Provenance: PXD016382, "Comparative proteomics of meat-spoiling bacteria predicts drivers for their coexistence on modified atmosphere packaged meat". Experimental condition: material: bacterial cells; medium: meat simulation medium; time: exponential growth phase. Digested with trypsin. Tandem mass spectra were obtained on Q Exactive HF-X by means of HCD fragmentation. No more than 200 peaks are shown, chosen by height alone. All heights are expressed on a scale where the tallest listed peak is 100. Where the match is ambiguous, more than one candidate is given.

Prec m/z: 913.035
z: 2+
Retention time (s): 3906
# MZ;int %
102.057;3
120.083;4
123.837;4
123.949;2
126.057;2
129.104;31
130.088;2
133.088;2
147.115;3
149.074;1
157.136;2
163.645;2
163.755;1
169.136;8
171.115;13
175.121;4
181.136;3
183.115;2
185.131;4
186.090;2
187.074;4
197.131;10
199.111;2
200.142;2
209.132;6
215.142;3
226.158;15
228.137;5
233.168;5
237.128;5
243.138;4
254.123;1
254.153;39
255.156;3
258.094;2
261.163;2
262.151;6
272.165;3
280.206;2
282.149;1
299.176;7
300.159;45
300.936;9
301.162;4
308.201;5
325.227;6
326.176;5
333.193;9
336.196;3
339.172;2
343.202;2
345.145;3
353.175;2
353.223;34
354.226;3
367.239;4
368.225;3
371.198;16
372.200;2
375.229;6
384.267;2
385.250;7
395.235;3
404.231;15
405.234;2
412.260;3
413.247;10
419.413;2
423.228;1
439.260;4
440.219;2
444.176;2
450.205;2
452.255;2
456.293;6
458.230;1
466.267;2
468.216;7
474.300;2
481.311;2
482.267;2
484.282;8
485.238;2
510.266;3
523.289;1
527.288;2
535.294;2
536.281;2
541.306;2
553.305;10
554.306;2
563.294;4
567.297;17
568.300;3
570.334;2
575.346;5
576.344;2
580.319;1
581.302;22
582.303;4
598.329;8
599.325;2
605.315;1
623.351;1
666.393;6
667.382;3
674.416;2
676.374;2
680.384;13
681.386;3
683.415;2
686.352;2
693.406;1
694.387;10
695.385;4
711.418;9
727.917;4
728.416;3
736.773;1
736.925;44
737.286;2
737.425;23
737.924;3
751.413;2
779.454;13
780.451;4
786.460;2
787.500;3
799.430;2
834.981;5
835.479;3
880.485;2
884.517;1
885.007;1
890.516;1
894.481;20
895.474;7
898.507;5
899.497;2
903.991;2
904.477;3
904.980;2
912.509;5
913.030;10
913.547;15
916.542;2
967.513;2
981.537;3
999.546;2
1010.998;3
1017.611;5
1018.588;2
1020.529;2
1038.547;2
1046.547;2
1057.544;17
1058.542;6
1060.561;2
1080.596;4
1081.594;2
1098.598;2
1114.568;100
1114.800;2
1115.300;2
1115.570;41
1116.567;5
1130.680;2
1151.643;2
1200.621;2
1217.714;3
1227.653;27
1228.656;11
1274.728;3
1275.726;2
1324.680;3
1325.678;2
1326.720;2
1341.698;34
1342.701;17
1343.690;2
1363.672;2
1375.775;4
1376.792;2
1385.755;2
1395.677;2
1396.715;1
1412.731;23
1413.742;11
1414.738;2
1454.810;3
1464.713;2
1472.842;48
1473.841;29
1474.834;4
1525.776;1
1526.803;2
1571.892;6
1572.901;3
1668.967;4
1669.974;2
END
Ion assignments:
immonium E: 102.057
a1: 129.104
y1-NH3: 130.088
y1: 147.115
a2: 226.158
b2: 254.153
b2 isotope: 255.156
a3: 325.227
b3: 353.223
b3 isotope: 354.226
y3: 375.229
internal PVPT: 395.235
internal PVPTG: 452.255
y4-H2O: 456.293
y4: 474.300
y5: 575.346
y6: 674.416
y14-H2O 2+: 727.917
y14-H2O 2+ isotope: 728.416
y14 2+: 736.925
y14 2+ isotope: 737.425
y14 2+ 2nd isotope: 737.924
y15 2+: 786.460
y7: 787.500
y16 2+: 834.981
y16 2+ isotope: 835.479
p 2+: 913.030
y8: 916.542
y9: 1017.611
b10: 1038.547
y10: 1130.680
b11: 1151.643
y11: 1217.714
y12: 1274.728
y12 isotope: 1275.726
y13: 1375.775
y14-H2O: 1454.810
y14: 1472.842
y14 isotope: 1473.841
y14 2nd isotope: 1474.834
y15: 1571.892
y15 isotope: 1572.901
y16: 1668.967
y16 isotope: 1669.974
Possible identities:
1. (cam)-VPVPTGSLTELVTVLDK (probable)
Modified residues: carbamidomethylation on the N-terminus
Elemental formula: C82H141N19O27
Intensity explained: 30%
Bond coverage: 15 of 16
Stretches of unproven order: L15-D16